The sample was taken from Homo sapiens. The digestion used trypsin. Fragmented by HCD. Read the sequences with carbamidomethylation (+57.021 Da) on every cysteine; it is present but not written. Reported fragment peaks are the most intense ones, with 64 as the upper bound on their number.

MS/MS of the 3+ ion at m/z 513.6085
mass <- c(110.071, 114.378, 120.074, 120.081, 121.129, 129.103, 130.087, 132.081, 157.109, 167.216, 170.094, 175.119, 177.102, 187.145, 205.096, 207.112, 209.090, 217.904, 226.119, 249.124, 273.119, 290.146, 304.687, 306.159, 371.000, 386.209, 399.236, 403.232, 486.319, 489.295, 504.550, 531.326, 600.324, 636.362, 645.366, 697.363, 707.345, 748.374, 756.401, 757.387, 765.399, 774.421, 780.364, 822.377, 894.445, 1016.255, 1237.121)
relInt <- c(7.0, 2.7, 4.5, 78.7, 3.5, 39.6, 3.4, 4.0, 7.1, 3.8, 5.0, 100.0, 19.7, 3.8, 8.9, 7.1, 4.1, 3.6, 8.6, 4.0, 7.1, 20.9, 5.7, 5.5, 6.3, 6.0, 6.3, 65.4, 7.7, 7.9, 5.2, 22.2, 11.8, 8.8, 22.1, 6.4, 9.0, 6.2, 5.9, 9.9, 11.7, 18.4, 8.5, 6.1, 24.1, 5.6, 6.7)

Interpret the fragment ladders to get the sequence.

The precursor at m/z 513.6085, charge 3+, has a neutral mass of 1537.804 Da.

Here is the y series, read from the C-terminus and starting from water plus a proton (19.018):
y1 175.119: +156.101 = R
y2 290.146: +115.027 = D
y3 403.232: +113.086 = L/I
y4 531.326: +128.094 = K
y5 645.366: +114.040 = N
y6 774.421: +129.055 = E
Step from the final y ion to the whole peptide (MH+): 764.39 = a gap of unknown composition

b ions: N-terminus first, starting mass one proton (1.007):
b? 489.295: +488.288 = a gap of unknown composition
b? 636.362: +147.067 = F
b? 765.399: +129.037 = E
b? 894.445: +129.046 = E

Putting the steps together: [488.288]FEENKLDR. This is not a full sequence. L is written for L/I.

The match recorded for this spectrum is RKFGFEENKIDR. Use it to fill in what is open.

RKFG accounts for the 488.288 gap (calc. 488.286).
Calculated mass 1537.800 Da; observed 1537.804 Da.

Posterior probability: 99%
Peaks accounted for:
mz,ion
120.08,imm(F)
157.11,y1-H2O
175.12,y1
177.10,internal FG-CO
205.10,internal FG
273.12,y2-NH3
290.15,y2
386.21,y3-NH3
403.23,y3
489.30,b4
531.33,y4
636.36,b5
645.37,y5
748.37,b6-NH3
756.40,y6-H2O
757.39,y6-NH3
765.40,b6
774.42,y6
894.45,b7